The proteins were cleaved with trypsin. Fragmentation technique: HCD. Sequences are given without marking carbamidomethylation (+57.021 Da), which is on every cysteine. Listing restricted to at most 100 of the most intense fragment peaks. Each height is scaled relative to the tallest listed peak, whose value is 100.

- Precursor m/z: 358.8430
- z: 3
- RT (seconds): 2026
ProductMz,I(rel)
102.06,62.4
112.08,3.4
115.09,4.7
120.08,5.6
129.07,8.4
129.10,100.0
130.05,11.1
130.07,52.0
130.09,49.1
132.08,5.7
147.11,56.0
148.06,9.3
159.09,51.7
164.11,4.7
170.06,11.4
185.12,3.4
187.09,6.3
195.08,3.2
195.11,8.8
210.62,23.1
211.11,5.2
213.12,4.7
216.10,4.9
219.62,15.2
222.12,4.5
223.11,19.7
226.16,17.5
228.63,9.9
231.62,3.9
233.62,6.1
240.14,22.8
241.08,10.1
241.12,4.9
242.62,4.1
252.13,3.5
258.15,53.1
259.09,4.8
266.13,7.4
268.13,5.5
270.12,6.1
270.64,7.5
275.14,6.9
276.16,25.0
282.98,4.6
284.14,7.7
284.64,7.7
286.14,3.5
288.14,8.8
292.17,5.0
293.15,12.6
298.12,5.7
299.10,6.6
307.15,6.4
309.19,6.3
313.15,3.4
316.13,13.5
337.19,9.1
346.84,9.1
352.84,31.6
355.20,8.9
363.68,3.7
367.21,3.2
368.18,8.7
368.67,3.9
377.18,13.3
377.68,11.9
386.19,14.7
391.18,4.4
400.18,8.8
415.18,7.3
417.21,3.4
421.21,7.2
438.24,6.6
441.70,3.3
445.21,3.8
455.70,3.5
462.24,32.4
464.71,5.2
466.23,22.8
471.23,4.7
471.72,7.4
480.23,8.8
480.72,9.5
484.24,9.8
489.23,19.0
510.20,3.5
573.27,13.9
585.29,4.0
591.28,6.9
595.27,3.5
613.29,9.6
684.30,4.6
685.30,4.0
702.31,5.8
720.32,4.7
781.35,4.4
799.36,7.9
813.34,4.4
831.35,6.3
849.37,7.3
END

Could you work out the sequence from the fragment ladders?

The precursor, m/z 358.8430 with charge state 3+, has neutral mass 1073.507 Da.

Series: y; read from: C-terminus; start: water plus a proton (19.018):
y1 147.11: +128.09 = K
y2 276.16: +129.05 = E
y3 462.24: +186.08 = W
y4 591.28: +129.04 = E
y5 720.32: +129.04 = E
y6 849.37: +129.05 = E
Delta (MH+ - last y): 225.14 = a gap consistent with K + P

The b series goes from the N-terminus, and its starting value is a proton (1.007):
b2 226.16: +225.15 = a gap consistent with K + P
b3 355.20: +129.04 = E
b4 484.24: +129.04 = E
b5 613.29: +129.05 = E
b6 799.36: +186.07 = W
From the end of the b ladder to the whole peptide (MH+, less water): 257.14 = a gap consistent with E + K, or R + T

The steps fix <gap 225.15>EEEWEK, where a mass stands for residues that they leave open.

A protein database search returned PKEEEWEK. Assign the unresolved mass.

225.15: PK, 225.148 by calculation
Peptide mass: 1073.503 Da (calculated).

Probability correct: 99%
What each peak is: {"102.06": "Imm-E", "129.10": "y(1)-H2O", "130.09": "y(1)-NH3", "147.11": "y(1)", "159.09": "Imm-W", "223.11": "y(3)-NH3(2+)", "226.16": "b(2)", "231.62": "y(3)(2+)", "233.62": "b(4)-H2O(2+)", "241.08": "internal EE-H2O", "242.62": "b(4)(2+)", "258.15": "y(2)-H2O", "259.09": "internal EE", "276.16": "y(2)", "288.14": "internal EW-CO", "298.12": "internal EW-H2O", "307.15": "b(5)(2+)", "316.13": "internal EW", "337.19": "b(3)-H2O", "352.84": "p-H2O(3+)", "355.20": "b(3)", "391.18": "b(6)-H2O(2+)", "400.18": "b(6)(2+)", "445.21": "y(3)-NH3", "455.70": "b(7)-H2O(2+)", "462.24": "y(3)", "464.71": "b(7)(2+)", "466.23": "b(4)-H2O", "480.23": "y(7)-H2O(2+)", "480.72": "y(7)-NH3(2+)", "484.24": "b(4)", "489.23": "y(7)(2+)", "573.27": "y(4)-H2O", "585.29": "a(5)", "591.28": "y(4)", "595.27": "b(5)-H2O", "613.29": "b(5)", "702.31": "y(5)-H2O", "720.32": "y(5)", "799.36": "b(6)", "831.35": "y(6)-H2O", "849.37": "y(6)"}